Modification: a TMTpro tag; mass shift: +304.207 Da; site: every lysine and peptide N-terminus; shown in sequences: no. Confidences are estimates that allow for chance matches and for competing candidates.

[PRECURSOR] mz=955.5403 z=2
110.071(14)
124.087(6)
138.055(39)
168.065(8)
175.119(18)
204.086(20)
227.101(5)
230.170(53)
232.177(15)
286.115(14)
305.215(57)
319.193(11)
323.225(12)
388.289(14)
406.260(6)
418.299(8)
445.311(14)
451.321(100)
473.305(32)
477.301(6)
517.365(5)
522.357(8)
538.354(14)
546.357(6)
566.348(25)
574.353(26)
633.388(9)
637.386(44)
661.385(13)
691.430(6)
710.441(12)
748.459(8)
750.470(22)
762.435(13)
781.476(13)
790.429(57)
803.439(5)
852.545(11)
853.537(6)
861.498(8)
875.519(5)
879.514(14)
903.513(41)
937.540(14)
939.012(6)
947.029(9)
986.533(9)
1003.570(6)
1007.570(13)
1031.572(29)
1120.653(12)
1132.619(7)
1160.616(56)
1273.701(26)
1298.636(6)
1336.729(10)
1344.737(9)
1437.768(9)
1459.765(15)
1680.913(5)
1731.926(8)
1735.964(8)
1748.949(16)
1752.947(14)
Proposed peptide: PATSEIQEIADK (prob. 0.90)
Mods: only the fixed ones | Theoretical neutral mass: 1909.0654 Da | Precursor error: +0.4 ppm | Matched intensity: 62% | Bonds covered: 10 of 11
Ions assigned: 305.215: intact tag, 445.311: a2, 451.321: y1, 473.305: b2, 546.357: a3, 566.348: y2, 574.353: b3, 633.388: a4, 637.386: y3, 661.385: b4, 750.470: y4, 762.435: a5, 790.429: b5, 861.498: y5-H2O, 875.519: a6, 879.514: y5, 903.513: b6, 947.029: precursor-NH3^2, 1003.570: a7, 1007.570: y6, 1031.572: b7, 1120.653: y7, 1132.619: a8, 1160.616: b8, 1273.701: b9, 1336.729: y9, 1344.737: b10, 1437.768: y10, 1459.765: b11

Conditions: This sample is of Mus musculus origin. Sample conditions: strain: C57BL/6J; genotype: wild type; mixed in run: ages 6, 15, 24 and 30 months. Digestion of the proteins employed trypsin. MS instrument: Orbitrap Fusion Lumos.